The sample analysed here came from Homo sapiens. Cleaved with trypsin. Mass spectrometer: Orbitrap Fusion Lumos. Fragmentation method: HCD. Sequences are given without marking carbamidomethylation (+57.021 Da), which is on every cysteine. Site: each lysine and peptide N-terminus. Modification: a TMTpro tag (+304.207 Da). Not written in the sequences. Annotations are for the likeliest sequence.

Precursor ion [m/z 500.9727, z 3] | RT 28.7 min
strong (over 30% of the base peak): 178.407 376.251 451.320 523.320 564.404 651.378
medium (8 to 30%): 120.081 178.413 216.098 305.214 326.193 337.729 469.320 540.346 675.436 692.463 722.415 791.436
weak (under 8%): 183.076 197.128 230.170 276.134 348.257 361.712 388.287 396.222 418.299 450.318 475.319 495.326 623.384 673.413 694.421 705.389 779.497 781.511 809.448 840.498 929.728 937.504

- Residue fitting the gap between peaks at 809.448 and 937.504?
  The two peaks differ by 128.056; this matches glutamine (Q), residue mass 128.059.

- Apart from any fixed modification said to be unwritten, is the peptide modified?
  Negative.

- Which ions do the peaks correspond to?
  m/z 451.32: y1
m/z 564.40: y2
m/z 692.46: y3
m/z 779.50: y4
m/z 376.25: b1
m/z 523.32: b2
m/z 651.38: b3
m/z 722.42: b4
m/z 809.45: b5
m/z 937.50: b6
m/z 675.44: y3-NH3
m/z 705.39: b4-NH3
m/z 791.44: b5-H2O
m/z 348.26: a1
m/z 495.33: a2
m/z 623.38: a3
m/z 694.42: a4
m/z 216.10: int SQ
m/z 276.13: int FQ
m/z 120.08: imm(F)
m/z 305.21: tag ion

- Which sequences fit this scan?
  1. AFQASQIK (confidence 0.99)

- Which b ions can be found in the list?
  b1, b2, b3, b4, b5 and b6.